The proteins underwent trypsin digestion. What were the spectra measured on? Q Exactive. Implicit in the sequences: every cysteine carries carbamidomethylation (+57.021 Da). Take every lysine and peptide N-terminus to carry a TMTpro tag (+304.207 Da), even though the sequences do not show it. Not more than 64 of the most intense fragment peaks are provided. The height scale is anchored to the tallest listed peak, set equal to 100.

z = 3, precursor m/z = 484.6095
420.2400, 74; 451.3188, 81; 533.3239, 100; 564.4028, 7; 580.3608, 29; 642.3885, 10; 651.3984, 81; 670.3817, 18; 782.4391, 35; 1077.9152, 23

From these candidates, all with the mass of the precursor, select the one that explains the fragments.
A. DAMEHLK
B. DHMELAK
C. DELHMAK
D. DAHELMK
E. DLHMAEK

E, that is, DLHMAEK. For the b and y ions, the match counts are 3 for A, 2 for B, 2 for C, 2 for D and 7 for E.

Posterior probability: 0.99
Peak annotations: b2 533.3239; y3 651.3984; y1 451.3188; b1 420.2400; y4 782.4391; y2 580.3608; b3 670.3817; a3 642.3885